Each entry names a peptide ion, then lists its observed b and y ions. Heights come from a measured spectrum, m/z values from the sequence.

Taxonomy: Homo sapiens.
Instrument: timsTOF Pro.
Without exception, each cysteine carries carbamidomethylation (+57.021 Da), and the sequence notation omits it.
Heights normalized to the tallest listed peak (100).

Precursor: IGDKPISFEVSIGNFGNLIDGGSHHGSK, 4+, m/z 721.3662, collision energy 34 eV
291.166 66 y3
428.225 85 y4
587.311 97 b11^2
639.813 100 y13^2
711.404 61 b7
766.359 17 y8
798.879 35 y16^2
881.386 10 y9
888.452 92 b17^2
898.937 83 y18^2
948.472 22 y19^2
987.515 93 b9
994.470 42 y10
1086.583 72 b10
1107.554 68 y11
1278.619 38 y13

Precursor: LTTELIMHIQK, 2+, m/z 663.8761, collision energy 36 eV
388.255 97 y3
525.314 56 y4
558.313 69 b5
656.355 100 y5
769.439 88 y6
882.523 44 y7
939.497 35 b8
1011.566 53 y8
1112.613 57 y9
1213.661 44 y10

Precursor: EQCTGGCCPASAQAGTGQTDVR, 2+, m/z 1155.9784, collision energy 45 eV
490.262 59 y4
675.342 77 y6
793.260 100 b7
833.411 58 y8
953.291 56 b8
1518.697 63 y15

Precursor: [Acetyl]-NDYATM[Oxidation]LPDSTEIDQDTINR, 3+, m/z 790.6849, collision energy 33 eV
289.162 34 y2
373.693 38 y6^2
402.246 25 y3
431.207 36 y7^2
487.749 31 y8^2
503.294 37 y4
618.321 100 y5
646.310 17 y11^2
703.823 30 y12^2
746.379 17 y6
861.406 29 y7
974.490 29 y8
1103.533 12 y9

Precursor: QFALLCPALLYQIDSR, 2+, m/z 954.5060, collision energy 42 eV
276.134 58 b2
347.171 100 b3
460.255 56 b4
733.370 43 b6
781.384 28 y6
894.468 52 y7
901.460 53 b8
1175.642 44 y10
1632.878 13 y14

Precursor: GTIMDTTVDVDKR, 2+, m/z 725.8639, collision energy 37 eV
272.160 49 b3
303.214 47 y2
517.309 79 y4
518.228 29 b5
632.336 42 y5
731.405 44 y6
832.452 34 y7
933.500 29 y8
1048.527 100 y9
1179.567 27 y10
1292.651 33 y11

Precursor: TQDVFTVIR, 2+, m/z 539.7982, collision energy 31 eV
230.114 7 b2
288.203 10 y2
345.140 27 b3
387.271 7 y3
444.209 2 b4
488.319 18 y4
635.388 51 y5
734.456 38 y6
849.483 100 y7
977.541 22 y8

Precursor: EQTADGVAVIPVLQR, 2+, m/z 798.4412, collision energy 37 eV
303.178 27 y2
359.156 17 b3
416.262 23 y3
430.193 14 b4
515.330 27 y4
545.220 13 b5
602.242 21 b6
612.383 37 y5
701.310 25 b7
725.467 23 y6
772.347 10 b8
824.535 31 y7
871.416 20 b9
895.572 100 y8
984.500 9 b10
994.641 2 y9
1051.662 20 y10
1166.689 16 y11
1237.726 17 y12
1338.774 4 y13

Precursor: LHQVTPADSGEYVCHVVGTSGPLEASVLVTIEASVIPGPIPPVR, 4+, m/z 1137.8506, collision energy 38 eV
468.293 100 y4
478.277 74 b4
832.504 84 y8
945.588 58 y9
1502.248 40 b29^2

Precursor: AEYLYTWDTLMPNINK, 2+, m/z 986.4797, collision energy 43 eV
261.156 18 y2
364.150 32 b3
374.240 32 y3
477.234 100 b4
488.283 26 y4
585.336 64 y5
640.298 76 b5
716.376 47 y6
741.345 37 b6
930.508 59 y8
1042.452 50 b8
1045.535 13 y9
1143.499 27 b9
1231.614 31 y10
1332.662 32 y11

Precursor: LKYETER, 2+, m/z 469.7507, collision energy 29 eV
242.186 7 b2
304.162 4 y2
405.209 8 y3
405.250 1 b3
534.252 10 y4
534.292 3 b4
635.340 2 b5
697.315 100 y5
825.410 14 y6

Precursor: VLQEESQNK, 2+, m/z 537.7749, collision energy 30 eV
476.246 55 y4
605.289 37 y5
734.332 78 y6
862.390 100 y7
975.474 38 y8

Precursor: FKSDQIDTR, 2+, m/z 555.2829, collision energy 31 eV
276.167 39 y2
478.230 23 b4
632.336 38 y5
747.363 49 y6
834.395 100 y7
834.399 53 b7

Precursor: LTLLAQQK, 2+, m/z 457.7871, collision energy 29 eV
215.139 62 b2
275.171 68 y2
403.230 24 y3
474.267 75 y4
587.351 37 y5
700.435 34 y6
768.461 15 b7
801.483 100 y7